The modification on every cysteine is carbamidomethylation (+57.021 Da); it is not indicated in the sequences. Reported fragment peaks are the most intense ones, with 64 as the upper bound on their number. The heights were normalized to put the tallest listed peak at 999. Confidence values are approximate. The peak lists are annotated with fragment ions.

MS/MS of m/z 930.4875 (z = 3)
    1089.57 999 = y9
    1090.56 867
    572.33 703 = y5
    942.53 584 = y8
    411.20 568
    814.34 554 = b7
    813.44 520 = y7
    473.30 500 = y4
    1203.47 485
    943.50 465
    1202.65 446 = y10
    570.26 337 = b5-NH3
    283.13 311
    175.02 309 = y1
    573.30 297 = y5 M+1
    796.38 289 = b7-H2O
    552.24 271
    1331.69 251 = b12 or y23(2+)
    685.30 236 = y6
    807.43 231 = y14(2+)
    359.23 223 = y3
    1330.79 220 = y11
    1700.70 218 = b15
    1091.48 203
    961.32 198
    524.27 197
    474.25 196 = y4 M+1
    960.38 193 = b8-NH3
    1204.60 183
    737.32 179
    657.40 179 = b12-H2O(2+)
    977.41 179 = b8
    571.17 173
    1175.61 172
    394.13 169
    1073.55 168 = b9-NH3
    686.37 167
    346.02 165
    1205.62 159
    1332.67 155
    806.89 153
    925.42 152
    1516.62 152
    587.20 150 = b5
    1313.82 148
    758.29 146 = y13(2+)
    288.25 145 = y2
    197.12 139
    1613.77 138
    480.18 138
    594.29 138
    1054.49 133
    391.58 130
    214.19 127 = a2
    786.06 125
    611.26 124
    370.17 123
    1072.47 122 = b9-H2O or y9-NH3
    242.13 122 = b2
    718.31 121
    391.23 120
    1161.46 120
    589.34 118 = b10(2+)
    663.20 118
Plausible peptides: {"QIETDINYLSPGQQLFEQLVNAIR": "almost certain, 99%"}
Formula: C124H197N33O40
Mass error: +0.4 ppm
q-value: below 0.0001
Organism: Trichodesmium erythraeum
Neutral mass: 2788.441 Da

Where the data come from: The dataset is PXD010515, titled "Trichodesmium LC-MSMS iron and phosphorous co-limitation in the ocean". In terms of species, the sample is from Trichodesmium erythraeum IMS101. Conditions of this sample: strain: IMS101. The digest was prepared with trypsin. The instrument was Orbitrap Fusion. Fragment m/z values are accurate only to about 0.5.